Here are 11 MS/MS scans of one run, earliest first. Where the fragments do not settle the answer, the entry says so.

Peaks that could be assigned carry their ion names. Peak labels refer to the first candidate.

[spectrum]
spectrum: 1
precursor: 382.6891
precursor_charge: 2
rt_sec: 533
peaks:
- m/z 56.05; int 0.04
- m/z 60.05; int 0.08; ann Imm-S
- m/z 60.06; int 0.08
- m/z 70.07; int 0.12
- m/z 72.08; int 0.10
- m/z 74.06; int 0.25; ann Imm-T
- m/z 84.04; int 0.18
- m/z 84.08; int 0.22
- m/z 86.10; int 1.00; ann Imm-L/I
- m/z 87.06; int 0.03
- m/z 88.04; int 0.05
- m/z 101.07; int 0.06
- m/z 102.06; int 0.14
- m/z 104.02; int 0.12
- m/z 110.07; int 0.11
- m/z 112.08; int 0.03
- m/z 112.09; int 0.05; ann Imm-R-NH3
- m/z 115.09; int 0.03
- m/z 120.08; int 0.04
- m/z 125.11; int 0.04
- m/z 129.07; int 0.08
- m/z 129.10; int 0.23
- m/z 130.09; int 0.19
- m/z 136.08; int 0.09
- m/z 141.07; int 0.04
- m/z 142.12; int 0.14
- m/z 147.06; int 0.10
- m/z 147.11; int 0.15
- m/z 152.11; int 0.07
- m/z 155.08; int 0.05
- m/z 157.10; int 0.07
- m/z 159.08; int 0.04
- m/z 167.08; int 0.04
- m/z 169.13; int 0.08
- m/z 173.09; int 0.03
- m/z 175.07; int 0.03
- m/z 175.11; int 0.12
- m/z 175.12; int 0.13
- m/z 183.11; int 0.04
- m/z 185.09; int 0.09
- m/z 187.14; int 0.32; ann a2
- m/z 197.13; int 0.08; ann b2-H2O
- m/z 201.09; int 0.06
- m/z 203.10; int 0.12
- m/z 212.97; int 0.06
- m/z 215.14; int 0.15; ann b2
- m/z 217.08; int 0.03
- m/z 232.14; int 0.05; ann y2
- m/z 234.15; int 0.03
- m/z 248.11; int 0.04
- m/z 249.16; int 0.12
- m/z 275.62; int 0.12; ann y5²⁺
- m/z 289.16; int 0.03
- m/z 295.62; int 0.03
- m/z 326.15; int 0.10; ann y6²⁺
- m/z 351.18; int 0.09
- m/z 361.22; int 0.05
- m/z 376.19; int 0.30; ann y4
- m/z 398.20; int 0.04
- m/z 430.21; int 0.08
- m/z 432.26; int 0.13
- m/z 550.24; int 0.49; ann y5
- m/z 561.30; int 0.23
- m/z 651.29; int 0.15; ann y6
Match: LTC(+71.04)GSGR
Match confidence: probable
Calculated monoisotopic mass: 763.3647 Da
From protein: Cadherin-related family member 5 (CDHR5, A7E2Z4)

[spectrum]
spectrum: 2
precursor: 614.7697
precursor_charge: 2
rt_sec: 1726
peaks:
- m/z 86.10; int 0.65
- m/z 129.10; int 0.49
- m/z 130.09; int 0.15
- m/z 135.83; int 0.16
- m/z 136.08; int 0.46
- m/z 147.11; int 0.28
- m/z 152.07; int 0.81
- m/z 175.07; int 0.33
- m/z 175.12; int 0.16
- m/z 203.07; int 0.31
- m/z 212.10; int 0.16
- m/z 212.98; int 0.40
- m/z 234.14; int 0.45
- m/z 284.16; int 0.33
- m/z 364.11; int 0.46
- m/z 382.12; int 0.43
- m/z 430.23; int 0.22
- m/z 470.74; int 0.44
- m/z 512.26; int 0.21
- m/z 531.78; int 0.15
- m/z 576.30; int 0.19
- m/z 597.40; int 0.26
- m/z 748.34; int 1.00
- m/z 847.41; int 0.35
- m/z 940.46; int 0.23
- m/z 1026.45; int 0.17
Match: not identified

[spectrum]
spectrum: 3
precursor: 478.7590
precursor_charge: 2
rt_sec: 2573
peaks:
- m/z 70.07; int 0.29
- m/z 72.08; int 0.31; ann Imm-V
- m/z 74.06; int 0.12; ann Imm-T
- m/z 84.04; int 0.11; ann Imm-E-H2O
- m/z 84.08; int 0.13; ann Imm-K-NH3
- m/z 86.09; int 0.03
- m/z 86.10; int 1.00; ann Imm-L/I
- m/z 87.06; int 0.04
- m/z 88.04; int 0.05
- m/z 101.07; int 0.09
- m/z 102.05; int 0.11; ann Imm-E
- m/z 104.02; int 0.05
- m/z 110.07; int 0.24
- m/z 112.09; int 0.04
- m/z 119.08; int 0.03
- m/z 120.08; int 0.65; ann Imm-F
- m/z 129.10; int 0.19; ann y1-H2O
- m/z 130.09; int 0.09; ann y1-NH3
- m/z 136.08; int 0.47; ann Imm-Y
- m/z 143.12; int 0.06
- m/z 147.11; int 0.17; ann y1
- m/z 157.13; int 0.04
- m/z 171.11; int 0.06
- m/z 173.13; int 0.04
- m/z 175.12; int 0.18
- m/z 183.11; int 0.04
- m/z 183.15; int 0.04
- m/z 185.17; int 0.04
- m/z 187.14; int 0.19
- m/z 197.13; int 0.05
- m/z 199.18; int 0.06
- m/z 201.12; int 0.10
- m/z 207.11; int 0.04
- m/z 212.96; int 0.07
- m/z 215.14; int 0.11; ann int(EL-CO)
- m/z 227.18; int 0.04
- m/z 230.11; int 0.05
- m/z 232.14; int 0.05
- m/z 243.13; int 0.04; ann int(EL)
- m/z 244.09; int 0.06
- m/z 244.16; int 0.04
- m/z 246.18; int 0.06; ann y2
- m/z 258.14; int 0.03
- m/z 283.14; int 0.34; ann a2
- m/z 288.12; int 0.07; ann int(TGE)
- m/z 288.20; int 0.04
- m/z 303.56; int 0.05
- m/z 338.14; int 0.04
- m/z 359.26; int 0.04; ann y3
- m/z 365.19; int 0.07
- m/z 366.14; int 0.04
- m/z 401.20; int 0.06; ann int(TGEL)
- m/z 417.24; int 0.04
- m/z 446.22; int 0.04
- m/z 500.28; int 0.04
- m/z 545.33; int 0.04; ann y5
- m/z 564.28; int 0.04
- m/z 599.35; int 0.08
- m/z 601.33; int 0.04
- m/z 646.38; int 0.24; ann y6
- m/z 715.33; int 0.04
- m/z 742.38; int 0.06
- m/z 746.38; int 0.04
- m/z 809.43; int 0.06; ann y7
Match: FYTGELVK
Match confidence: probable
Calculated monoisotopic mass: 955.5015 Da
From protein: Polyamine-transporting ATPase 13A3 (ATP13A3, E1BG26)

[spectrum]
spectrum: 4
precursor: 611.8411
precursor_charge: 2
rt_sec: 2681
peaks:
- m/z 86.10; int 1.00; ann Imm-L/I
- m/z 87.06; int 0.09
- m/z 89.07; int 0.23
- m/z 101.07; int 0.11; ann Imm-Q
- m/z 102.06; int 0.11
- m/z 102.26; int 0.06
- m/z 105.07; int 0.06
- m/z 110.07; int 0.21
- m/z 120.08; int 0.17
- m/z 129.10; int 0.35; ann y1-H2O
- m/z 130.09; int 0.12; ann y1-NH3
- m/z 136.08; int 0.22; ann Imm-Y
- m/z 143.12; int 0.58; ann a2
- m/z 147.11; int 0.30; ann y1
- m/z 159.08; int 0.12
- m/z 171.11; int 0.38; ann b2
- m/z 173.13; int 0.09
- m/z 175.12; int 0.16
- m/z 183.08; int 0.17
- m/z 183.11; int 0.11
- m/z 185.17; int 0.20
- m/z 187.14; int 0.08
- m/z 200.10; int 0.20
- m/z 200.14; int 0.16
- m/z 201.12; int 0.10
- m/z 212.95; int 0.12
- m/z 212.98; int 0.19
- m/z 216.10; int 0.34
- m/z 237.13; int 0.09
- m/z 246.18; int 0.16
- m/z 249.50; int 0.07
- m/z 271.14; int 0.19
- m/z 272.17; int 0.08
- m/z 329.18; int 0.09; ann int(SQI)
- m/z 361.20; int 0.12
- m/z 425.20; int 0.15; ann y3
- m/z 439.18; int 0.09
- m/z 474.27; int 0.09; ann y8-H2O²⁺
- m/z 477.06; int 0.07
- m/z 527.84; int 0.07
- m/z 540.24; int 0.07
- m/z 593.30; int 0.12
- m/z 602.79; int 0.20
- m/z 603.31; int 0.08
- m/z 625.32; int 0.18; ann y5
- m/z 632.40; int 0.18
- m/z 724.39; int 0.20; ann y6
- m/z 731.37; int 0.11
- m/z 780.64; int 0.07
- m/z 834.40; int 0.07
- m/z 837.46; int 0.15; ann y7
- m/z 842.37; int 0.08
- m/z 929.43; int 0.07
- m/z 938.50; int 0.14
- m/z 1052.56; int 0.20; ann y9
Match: AVSQIVTVYDK
Match confidence: favoured

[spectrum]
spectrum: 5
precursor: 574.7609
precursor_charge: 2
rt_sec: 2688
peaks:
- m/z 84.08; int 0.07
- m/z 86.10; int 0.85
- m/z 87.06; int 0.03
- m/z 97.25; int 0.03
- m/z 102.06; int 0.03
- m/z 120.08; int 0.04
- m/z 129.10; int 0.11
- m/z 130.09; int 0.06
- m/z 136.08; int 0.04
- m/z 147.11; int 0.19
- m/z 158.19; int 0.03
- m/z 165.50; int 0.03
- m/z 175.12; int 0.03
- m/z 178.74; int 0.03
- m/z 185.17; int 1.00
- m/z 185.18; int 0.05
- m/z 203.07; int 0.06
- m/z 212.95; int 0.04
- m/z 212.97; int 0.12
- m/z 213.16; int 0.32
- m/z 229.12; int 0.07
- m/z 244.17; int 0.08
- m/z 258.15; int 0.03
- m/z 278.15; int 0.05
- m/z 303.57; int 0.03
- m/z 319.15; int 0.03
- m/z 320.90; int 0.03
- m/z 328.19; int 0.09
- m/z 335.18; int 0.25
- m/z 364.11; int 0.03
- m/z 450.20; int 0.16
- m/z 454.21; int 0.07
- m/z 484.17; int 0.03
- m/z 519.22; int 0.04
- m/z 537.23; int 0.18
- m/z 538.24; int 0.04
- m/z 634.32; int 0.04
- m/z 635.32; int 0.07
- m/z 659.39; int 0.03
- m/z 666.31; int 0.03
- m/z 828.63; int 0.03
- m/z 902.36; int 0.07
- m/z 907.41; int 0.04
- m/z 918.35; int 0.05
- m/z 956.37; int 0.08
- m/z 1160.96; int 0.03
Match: none found

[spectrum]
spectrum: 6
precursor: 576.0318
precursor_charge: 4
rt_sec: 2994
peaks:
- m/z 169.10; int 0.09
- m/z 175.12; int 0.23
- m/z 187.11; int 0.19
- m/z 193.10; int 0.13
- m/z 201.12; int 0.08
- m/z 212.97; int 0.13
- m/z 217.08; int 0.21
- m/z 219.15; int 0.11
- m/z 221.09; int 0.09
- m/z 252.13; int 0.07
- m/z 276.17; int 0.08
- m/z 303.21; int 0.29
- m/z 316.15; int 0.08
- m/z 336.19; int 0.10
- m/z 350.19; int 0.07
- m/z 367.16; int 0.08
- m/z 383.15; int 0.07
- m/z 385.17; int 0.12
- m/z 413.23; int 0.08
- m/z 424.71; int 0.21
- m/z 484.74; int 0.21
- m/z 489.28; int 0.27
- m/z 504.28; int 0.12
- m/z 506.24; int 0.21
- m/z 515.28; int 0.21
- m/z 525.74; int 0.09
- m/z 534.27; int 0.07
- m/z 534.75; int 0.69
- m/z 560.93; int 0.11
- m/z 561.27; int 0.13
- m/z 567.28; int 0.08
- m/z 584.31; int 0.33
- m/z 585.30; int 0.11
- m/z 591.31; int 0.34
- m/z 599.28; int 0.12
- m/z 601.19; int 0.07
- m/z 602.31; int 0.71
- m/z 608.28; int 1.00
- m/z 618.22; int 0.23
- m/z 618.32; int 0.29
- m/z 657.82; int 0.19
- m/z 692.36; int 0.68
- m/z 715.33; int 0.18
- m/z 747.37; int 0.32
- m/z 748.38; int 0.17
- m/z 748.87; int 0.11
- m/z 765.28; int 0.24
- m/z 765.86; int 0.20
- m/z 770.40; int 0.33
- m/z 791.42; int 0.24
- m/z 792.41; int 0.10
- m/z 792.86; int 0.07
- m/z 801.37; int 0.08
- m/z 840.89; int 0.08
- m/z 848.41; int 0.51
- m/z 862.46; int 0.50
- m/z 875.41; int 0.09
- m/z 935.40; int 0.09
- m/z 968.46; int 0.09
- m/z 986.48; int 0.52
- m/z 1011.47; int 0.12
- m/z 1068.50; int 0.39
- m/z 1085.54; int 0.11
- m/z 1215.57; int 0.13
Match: unidentified

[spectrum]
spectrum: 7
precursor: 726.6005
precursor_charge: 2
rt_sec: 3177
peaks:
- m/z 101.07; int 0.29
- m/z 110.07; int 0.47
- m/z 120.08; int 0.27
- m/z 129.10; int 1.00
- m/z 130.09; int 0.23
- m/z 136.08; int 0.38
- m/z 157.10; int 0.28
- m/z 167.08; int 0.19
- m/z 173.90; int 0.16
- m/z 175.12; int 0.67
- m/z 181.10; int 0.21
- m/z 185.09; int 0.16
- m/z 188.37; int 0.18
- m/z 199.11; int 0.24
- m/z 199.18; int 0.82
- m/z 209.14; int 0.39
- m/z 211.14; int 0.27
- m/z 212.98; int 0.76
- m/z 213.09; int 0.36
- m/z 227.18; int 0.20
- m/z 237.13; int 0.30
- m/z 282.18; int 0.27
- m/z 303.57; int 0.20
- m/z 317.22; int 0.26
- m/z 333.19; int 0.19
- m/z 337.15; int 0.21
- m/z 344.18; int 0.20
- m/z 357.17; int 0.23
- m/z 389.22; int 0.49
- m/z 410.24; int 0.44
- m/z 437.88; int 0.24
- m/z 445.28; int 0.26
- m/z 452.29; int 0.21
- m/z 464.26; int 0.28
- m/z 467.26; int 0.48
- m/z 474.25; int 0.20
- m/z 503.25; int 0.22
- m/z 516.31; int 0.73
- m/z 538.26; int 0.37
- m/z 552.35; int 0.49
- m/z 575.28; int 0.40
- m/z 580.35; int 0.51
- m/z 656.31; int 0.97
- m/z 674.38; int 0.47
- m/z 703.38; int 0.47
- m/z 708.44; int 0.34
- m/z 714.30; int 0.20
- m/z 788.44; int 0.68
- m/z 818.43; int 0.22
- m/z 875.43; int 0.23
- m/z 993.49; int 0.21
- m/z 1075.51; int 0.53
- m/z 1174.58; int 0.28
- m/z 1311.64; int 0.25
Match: unidentified

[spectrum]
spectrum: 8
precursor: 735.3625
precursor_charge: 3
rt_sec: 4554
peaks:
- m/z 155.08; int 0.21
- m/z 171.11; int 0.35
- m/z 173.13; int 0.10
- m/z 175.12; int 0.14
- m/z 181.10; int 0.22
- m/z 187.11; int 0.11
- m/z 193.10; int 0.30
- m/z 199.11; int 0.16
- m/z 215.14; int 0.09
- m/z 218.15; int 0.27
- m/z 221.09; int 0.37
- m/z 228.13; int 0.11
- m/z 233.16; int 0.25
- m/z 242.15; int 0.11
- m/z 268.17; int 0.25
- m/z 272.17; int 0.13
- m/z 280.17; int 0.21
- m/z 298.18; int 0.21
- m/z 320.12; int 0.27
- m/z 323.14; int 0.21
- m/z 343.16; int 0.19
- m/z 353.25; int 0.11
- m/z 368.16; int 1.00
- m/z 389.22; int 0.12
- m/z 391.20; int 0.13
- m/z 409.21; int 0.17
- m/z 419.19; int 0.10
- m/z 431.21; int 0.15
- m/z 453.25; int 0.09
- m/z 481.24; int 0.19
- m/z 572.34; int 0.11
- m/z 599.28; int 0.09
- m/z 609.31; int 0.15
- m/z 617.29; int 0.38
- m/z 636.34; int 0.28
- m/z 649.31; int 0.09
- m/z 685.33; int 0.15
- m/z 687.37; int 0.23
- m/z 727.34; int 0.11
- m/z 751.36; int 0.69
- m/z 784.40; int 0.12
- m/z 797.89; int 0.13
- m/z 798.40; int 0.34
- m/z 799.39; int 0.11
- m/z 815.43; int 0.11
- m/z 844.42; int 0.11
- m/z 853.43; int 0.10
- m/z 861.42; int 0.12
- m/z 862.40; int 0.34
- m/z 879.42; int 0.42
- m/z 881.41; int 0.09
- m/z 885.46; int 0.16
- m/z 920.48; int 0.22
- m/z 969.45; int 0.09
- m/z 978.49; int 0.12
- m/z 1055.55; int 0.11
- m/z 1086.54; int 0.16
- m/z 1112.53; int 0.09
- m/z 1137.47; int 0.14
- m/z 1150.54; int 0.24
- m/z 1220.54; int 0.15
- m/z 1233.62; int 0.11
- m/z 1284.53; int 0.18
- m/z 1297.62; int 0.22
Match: no peptide assigned

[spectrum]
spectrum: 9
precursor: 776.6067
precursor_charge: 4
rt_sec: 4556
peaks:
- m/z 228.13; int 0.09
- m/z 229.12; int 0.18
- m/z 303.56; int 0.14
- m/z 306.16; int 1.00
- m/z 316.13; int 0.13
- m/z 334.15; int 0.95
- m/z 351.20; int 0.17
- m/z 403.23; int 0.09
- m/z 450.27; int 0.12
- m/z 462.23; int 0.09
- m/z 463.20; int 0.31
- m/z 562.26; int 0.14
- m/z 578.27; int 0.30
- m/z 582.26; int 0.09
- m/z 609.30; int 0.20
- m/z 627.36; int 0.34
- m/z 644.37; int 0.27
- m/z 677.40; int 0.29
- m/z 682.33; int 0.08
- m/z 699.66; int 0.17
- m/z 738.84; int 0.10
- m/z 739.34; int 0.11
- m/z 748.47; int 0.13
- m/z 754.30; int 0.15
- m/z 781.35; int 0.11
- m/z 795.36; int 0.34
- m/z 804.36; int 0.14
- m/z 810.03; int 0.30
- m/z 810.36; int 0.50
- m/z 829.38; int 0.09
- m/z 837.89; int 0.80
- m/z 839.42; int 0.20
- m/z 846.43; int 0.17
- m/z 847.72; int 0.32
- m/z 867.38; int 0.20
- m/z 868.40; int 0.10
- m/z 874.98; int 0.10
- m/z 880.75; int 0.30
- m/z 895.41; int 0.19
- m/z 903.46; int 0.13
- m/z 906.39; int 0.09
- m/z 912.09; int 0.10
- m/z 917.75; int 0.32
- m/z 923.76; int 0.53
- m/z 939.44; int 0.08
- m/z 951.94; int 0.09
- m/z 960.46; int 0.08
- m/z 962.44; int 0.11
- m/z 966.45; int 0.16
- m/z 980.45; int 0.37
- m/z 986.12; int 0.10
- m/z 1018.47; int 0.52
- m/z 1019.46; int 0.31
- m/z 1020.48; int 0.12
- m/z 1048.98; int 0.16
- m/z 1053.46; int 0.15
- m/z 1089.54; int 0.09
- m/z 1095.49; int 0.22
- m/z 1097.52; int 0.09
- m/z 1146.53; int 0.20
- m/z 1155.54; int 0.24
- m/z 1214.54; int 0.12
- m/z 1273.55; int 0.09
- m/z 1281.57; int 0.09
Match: no reliable match

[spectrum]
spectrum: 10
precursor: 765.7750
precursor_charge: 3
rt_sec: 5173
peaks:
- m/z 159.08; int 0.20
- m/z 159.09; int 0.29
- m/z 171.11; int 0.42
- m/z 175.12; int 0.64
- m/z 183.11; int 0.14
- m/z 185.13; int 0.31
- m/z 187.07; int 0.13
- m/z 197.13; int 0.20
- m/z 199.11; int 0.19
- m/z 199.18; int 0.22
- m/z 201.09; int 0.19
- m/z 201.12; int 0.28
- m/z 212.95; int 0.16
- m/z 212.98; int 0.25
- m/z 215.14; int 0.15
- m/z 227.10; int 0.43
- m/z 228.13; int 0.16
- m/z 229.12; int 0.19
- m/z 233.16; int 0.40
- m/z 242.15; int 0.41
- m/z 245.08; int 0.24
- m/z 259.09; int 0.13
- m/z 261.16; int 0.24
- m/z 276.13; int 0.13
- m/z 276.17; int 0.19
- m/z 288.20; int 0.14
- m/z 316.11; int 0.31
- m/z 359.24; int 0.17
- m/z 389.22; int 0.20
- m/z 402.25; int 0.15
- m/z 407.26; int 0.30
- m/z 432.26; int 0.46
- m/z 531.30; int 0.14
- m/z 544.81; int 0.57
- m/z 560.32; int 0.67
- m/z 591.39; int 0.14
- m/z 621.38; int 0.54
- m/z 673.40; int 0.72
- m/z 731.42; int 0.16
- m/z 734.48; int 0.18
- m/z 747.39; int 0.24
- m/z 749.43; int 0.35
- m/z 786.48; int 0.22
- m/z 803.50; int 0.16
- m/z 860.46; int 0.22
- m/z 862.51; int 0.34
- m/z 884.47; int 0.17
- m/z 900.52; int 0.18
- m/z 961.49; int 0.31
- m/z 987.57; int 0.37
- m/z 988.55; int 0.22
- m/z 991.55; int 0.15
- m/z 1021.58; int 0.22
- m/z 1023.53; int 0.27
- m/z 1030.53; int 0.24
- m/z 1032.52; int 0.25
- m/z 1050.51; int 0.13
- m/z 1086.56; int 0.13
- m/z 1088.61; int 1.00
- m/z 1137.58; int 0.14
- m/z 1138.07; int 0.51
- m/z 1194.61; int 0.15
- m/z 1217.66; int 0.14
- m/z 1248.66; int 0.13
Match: unidentified

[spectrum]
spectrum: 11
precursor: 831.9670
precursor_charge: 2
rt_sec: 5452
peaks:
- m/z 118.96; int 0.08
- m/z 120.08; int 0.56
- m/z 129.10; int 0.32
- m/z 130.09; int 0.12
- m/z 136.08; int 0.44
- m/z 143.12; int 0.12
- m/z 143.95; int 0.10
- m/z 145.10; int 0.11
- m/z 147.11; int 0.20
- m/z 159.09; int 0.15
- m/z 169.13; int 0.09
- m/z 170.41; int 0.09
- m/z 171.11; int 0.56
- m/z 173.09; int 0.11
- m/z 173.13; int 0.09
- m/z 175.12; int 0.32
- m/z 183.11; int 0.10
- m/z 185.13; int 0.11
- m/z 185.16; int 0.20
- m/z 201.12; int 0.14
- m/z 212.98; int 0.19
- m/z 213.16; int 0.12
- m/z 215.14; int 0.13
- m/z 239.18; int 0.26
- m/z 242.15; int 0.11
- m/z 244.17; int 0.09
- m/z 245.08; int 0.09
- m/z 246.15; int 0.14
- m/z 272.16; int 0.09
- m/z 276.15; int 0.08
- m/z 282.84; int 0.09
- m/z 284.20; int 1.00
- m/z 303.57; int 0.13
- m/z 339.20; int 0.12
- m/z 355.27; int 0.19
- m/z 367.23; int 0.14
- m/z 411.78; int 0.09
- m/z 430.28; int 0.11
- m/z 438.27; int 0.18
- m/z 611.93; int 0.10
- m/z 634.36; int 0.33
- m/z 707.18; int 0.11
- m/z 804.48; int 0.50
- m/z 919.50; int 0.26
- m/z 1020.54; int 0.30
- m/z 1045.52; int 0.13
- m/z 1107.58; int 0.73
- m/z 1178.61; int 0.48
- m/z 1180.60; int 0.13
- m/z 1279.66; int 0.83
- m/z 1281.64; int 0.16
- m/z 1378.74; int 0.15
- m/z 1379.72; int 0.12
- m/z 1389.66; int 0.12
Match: unassigned
Seems to contain ions of: VALVTASTDGIGFAIAR/2 at m/z 831.46, with 171.11 -> b2 | 175.12 -> y1 | 246.15 -> y2 | 284.20 -> b3 | 430.28 -> y4 | 634.36 -> y6 | 804.48 -> y8 | 919.50 -> y9 | 1020.54 -> y10 | 1107.58 -> y11 | 1178.61 -> y12 | 1279.66 -> y13 | 1378.74 -> y14

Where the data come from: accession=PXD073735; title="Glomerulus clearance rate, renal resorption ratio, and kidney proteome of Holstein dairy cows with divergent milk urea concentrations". The biological source of the sample is Bos taurus. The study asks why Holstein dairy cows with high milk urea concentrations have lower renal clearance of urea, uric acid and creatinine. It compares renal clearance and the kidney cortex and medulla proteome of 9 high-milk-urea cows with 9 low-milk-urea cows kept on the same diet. Sample details: strain: German Holstein; material: kidney cortex and medulla; medium: total mixed ration, 15% crude protein. Proteins were subjected to digestion with trypsin. Measurements were performed with Q Exactive HF as the instrument.